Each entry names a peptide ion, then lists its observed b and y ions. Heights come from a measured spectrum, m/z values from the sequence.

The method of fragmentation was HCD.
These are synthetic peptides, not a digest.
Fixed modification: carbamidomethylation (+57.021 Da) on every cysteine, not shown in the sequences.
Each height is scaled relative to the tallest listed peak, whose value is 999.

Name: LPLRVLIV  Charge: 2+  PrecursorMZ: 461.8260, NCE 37
118.086 220 y(1)
211.144 70 b(2)
231.170 200 y(2)
240.668 40 b(4)(2+)
290.202 330 b(5)(2+)
346.745 50 b(6)(2+)
405.284 70 y(7)(2+)
480.329 180 b(4)
579.398 999 b(5)
599.424 110 y(5)
692.482 779 b(6)
712.508 430 y(6)
805.566 80 b(7)
809.561 819 y(7)

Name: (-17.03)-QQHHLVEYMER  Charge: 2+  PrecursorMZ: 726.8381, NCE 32
175.119 440 y(1)
240.098 40 b(2)
304.162 60 y(2)
377.157 729 b(3)
435.202 80 y(3)
509.741 40 b(8)(2+)
514.216 649 b(4)
538.763 360 y(8)(2+)
598.265 320 y(4)
607.293 260 y(9)(2+)
627.300 340 b(5)
726.368 200 b(6)
826.376 829 y(6)
855.411 120 b(7)
939.460 999 y(7)
1018.474 60 b(8)
1076.519 689 y(8)

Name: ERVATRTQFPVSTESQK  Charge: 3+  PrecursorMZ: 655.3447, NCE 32
147.113 444 y(1)
275.171 111 y(2)
286.151 55 b(2)
362.203 333 y(3)
471.759 55 b(8)(2+)
545.294 222 b(9)(2+)
643.354 333 b(11)(2+)
679.326 111 y(6)
686.870 222 b(12)(2+)
737.394 389 b(13)(2+)
801.915 999 b(14)(2+)
839.942 111 y(15)(2+)
845.431 500 b(15)(2+)
875.447 166 y(8)
909.461 389 b(16)(2+)

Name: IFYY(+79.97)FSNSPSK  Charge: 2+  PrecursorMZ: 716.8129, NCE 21
147.113 20 y(1)
234.145 10 y(2)
261.160 669 b(2)
331.198 110 y(3)
418.230 80 y(4)
424.223 120 b(3)
532.273 50 y(5)
586.737 999 y(9)(2+)
619.305 130 y(6)
660.271 639 y(10)(2+)
667.253 160 b(4)
766.373 230 y(7)
814.321 50 b(5)
901.353 20 b(6)
1009.403 280 y(8)
1015.396 30 b(7)
1102.428 30 b(8)
1172.466 849 y(9)
1319.534 60 y(10)

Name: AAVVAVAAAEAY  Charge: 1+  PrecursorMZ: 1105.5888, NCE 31
143.081 30 b(2)
182.081 20 y(1)
242.150 330 b(3)
341.218 400 b(4)
412.255 999 b(5)
511.324 450 b(6)
582.361 440 b(7)
653.398 350 b(8)
724.435 160 b(9)
853.478 50 b(10)

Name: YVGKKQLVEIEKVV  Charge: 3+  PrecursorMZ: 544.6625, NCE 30
118.086 185 y(1)
217.155 222 y(2)
263.139 481 b(2)
320.160 19 b(3)
345.250 148 y(3)
352.708 19 b(6)(2+)
408.247 19 y(7)(2+)
409.250 74 b(7)(2+)
458.784 111 b(8)(2+)
474.292 148 y(4)
523.306 92 b(9)(2+)
576.350 37 b(5)
579.848 74 b(10)(2+)
587.376 148 y(5)
592.866 55 y(10)(2+)
644.369 185 b(11)(2+)
656.914 37 y(11)(2+)
685.424 999 y(12)(2+)
704.409 55 b(6)
708.417 351 b(12)(2+)
716.419 370 y(6)
734.958 185 y(13)(2+)
757.951 185 b(13)(2+)
815.487 111 y(7)
817.493 92 b(7)
916.561 55 b(8)
928.571 37 y(8)
1045.604 37 b(9)
1158.688 37 b(10)
1287.731 37 b(11)